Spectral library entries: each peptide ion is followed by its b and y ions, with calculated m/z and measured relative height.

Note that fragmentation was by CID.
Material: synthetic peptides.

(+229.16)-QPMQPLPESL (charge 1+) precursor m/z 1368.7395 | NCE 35
445.2293; 10 "y_4"
455.2816; 2 "b_2"
558.3134; 4 "y_5"
586.3220; 14 "b_3"
655.3661; 23 "y_6"
714.3806; 84 "b_4"
783.4247; 4 "y_7"
811.4333; 12 "b_5"
924.5175; 100 "b_6"
1011.5179; 66 "y_9"
1021.5702; 1 "b_7"
1150.6128; 31 "b_8"
1237.6448; 22 "b_9"

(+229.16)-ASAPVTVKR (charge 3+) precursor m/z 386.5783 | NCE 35
175.1190; 38 "y_1"
201.6448; 9 "y_3^2"
252.1686; 27 "y_4^2"
301.2073; 10 "b_1"
303.2139; 17 "y_2"
350.2292; 28 "y_6^2"
402.2823; 21 "y_3"
429.2638; 3 "y_8^2"
459.2765; 100 "b_3"
492.3080; 14 "b_8^2"
503.3300; 83 "y_4"
556.3292; 3 "b_4"
602.3984; 13 "y_5"
655.3976; 18 "b_5"
699.4512; 1 "y_6"
756.4453; 4 "b_6"
855.5137; 1 "b_7"

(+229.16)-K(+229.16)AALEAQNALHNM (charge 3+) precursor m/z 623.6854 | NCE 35
264.1013; 4 "y_2"
329.7362; 4 "b_2^2"
365.2548; 8 "b_3^2"
401.1602; 20 "y_3"
421.7968; 6 "b_4^2"
486.3181; 12 "b_5^2"
514.2442; 4 "y_4"
521.8367; 18 "b_6^2"
585.2814; 16 "y_5"
587.4281; 4 "b_1"
642.8875; 31 "b_8^2"
678.4060; 100 "b_9^2"
699.3243; 2 "y_6"
734.9481; 75 "b_10^2"
803.4775; 16 "b_11^2"
898.4200; 2 "y_8"

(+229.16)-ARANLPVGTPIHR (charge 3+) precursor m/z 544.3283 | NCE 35
175.1190; 40 "y_1"
261.6610; 6 "y_4^2"
264.6764; 2 "b_3^2"
301.2073; 5 "b_1"
312.1779; 4 "y_2"
321.6979; 27 "b_4^2"
340.6956; 1 "y_6^2"
378.2399; 24 "b_5^2"
390.2298; 3 "y_7^2"
425.2619; 5 "y_3"
426.7663; 35 "b_6^2"
438.7561; 18 "y_8^2"
457.3084; 6 "b_2"
476.3005; 30 "b_7^2"
495.2982; 6 "y_9^2"
504.8112; 23 "b_8^2"
522.3147; 97 "y_4"
552.3196; 3 "y_10^2"
555.3351; 44 "b_9^2"
603.8615; 5 "b_10^2"
623.3624; 14 "y_5"
642.3885; 22 "b_4"
660.4035; 40 "b_11^2"
665.8887; 10 "y_12^2"
680.3839; 41 "y_6"
728.9329; 100 "b_12^2"
755.4725; 17 "b_5"
779.4523; 15 "y_7"
852.5253; 1 "b_6"
876.5050; 34 "y_8"
951.5937; 4 "b_7"
989.5891; 2 "y_9"
1008.6152; 1 "b_8"
1109.6628; 5 "b_9"
1319.7997; 6 "b_11"

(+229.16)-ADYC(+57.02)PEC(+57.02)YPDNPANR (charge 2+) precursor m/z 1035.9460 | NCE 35
301.2073; 2 "b_1"
416.2343; 45 "b_2"
457.2518; 15 "y_4"
473.7225; 1 "y_8^2"
553.7378; 20 "y_9^2"
571.2947; 100 "y_5"
579.2976; 17 "b_3"
618.2591; 1 "y_10^2"
686.3217; 3 "y_6"
739.3282; 39 "b_4"
746.8008; 1 "y_12^2"
783.3744; 27 "y_7"
836.3810; 2 "b_5"
946.4377; 14 "y_8"
965.4236; 22 "b_6"
1106.4684; 18 "y_9"
1125.4542; 19 "b_7"
1235.5110; 3 "y_10"
1288.5176; 33 "b_8"
1332.5637; 49 "y_11"
1385.5703; 1 "b_9"
1492.5944; 15 "y_12"
1500.5973; 85 "b_10"
1614.6403; 15 "b_11"
1655.6577; 31 "y_13"
1770.6847; 8 "y_14"
1782.7301; 2 "b_13"
1896.7731; 6 "b_14"

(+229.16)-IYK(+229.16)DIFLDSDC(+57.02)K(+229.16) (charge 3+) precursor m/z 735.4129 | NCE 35
343.2543; 5 "b_1"
376.2757; 4 "y_1"
432.2914; 4 "b_3^2"
489.8049; 100 "b_4^2"
506.3176; 2 "b_2"
536.3064; 39 "y_2"
546.3469; 24 "b_5^2"
619.8811; 27 "b_6^2"
651.3333; 6 "y_3"
676.4232; 16 "b_7^2"
738.3654; 5 "y_4"
777.4526; 4 "b_9^2"
834.9661; 41 "b_10^2"
849.9604; 3 "y_10^2"
853.3923; 18 "y_5"
914.9814; 3 "b_11^2"
931.4921; 9 "y_11^2"
966.4764; 10 "y_6"
978.6024; 4 "b_4"
1091.6865; 2 "b_5"
1113.5448; 9 "y_7"
1226.6288; 14 "y_8"
1238.7549; 2 "b_6"
1341.6558; 1 "y_9"
1466.8660; 1 "b_8"

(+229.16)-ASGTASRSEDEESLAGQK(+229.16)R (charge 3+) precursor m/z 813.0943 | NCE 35
301.2073; 9 "b_1"
359.2321; 4 "y_4^2"
388.2393; 4 "b_2"
394.7506; 4 "y_5^2"
430.7430; 11 "b_7^2"
445.2608; 30 "b_3"
451.2927; 4 "y_6^2"
474.2590; 4 "b_8^2"
494.8087; 23 "y_7^2"
532.3768; 2 "y_2"
538.7803; 19 "b_9^2"
546.3085; 7 "b_4"
559.3300; 14 "y_8^2"
596.2938; 100 "b_10^2"
617.3456; 4 "b_5"
623.8513; 95 "y_9^2"
660.4354; 14 "y_3"
681.3647; 18 "y_10^2"
704.3776; 5 "b_6"
717.4569; 18 "y_4"
725.3364; 32 "b_12^2"
745.8860; 12 "y_11^2"
768.8524; 42 "b_13^2"
788.4940; 28 "y_5"
789.4020; 16 "y_12^2"
825.3944; 2 "b_14^2"
860.4788; 7 "b_7"
860.9130; 7 "b_15^2"
867.4526; 5 "y_13^2"
889.4237; 5 "b_16^2"
901.5781; 4 "y_6"
910.9686; 2 "y_14^2"
946.4872; 5 "y_15^2"
947.5108; 4 "b_8"
953.4530; 4 "b_17^2"
988.6101; 14 "y_7"
997.0110; 4 "y_16^2"
1025.5217; 4 "y_17^2"
1069.0377; 16 "y_18^2"
1076.5533; 5 "b_9"
1117.6527; 7 "y_8"
1132.0819; 32 "b_18^2"
1191.5803; 28 "b_10"
1246.6953; 30 "y_9"
1320.6229; 4 "b_11"
1361.7222; 5 "y_10"
1449.6655; 7 "b_12"

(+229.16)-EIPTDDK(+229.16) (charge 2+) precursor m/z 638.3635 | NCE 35
359.2128; 54 "b_1"
376.2757; 56 "y_1"
402.7187; 2 "y_5^2"
459.2607; 1 "y_6^2"
472.2969; 60 "b_2"
491.3027; 51 "y_2"
569.3496; 3 "b_3"
606.3297; 19 "y_3"
670.3973; 3 "b_4"
707.3773; 3 "y_4"
785.4243; 54 "b_5"
804.4301; 100 "y_5"
900.4512; 41 "b_6"
917.5141; 19 "y_6"

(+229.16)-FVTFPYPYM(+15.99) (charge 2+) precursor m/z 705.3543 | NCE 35
329.1166; 4 "y_2"
426.1693; 82 "y_3"
476.3070; 3 "b_2"
577.3547; 6 "b_3"
589.2327; 1 "y_4"
686.2854; 28 "y_5"
724.4232; 29 "b_4"
833.3538; 5 "y_6"
934.4015; 2 "y_7"
984.5392; 100 "b_6"
1244.6553; 8 "b_8"

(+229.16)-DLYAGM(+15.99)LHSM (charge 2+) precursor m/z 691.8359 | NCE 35
345.1971; 12 "b_1"
374.1493; 24 "y_3"
458.2812; 12 "b_2"
487.2333; 6 "y_4"
573.7944; 82 "b_8^2"
617.3104; 82 "b_9^2"
621.3445; 29 "b_3"
749.4031; 18 "b_5"
762.3273; 6 "y_7"
896.4385; 53 "b_6"
1009.5226; 100 "b_7"
1038.4747; 6 "y_9"

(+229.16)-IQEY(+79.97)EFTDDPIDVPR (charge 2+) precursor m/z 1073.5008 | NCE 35
343.2543; 4 "b_1"
371.2401; 19 "y_3"
463.7325; 1 "y_8^2"
471.3128; 4 "b_2"
486.2671; 5 "y_4"
587.7906; 2 "y_10^2"
599.3511; 1 "y_5"
600.3555; 4 "b_3"
652.3119; 1 "y_11^2"
696.4039; 100 "y_6"
773.8267; 5 "y_12^2"
811.4308; 22 "y_7"
838.3480; 2 "y_13^2"
843.3851; 4 "b_4"
902.3773; 2 "y_14^2"
926.4578; 8 "y_8"
972.4277; 10 "b_5"
1027.5055; 15 "y_9"
1119.4961; 5 "b_6"
1174.5739; 5 "y_10"
1220.5438; 4 "b_7"
1303.6165; 2 "y_11"
1335.5707; 35 "b_8"
1450.5977; 81 "b_9"
1546.6461; 2 "y_12"
1547.6504; 2 "b_10"
1660.7345; 2 "b_11"
1675.6887; 2 "y_13"
1775.7615; 20 "b_12"
1874.8298; 7 "b_13"
1971.8826; 2 "b_14"

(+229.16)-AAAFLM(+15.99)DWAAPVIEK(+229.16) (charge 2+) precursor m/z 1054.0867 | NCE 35
301.2073; 3 "b_1"
372.2444; 12 "b_2"
376.2757; 11 "y_1"
443.2816; 18 "b_3"
505.3183; 13 "y_2"
590.3500; 25 "b_4"
618.4024; 17 "y_3"
702.8734; 9 "y_10^2"
703.4340; 35 "b_5"
717.4708; 4 "y_4"
759.4154; 2 "y_11^2"
814.5236; 100 "y_5"
832.9496; 3 "y_12^2"
850.4694; 12 "b_6"
868.4681; 4 "y_13^2"
885.5607; 62 "y_6"
903.9867; 5 "y_14^2"
956.5978; 40 "y_7"
965.4964; 75 "b_7"
1142.6771; 72 "y_8"
1151.5757; 18 "b_8"
1222.6128; 40 "b_9"
1257.7041; 22 "y_9"
1293.6499; 44 "b_10"
1390.7026; 1 "b_11"
1404.7395; 11 "y_10"
1489.7711; 6 "b_12"
1517.8235; 7 "y_11"
1602.8551; 4 "b_13"
1664.8920; 5 "y_12"
1731.8977; 6 "b_14"
1735.9291; 3 "y_13"
1806.9662; 3 "y_14"

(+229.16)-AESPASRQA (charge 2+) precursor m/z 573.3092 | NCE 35
301.2073; 9 "b_1"
315.1719; 1 "y_6^2"
374.2146; 2 "y_3"
423.2092; 2 "y_8^2"
430.2499; 41 "b_2"
461.2467; 6 "y_4"
464.7561; 100 "b_7^2"
517.2819; 32 "b_3"
528.7854; 32 "b_8^2"
532.2838; 6 "y_5"
629.3365; 19 "y_6"
685.3718; 40 "b_5"
716.3686; 44 "y_7"
772.4039; 19 "b_6"
845.4112; 14 "y_8"
928.5049; 2 "b_7"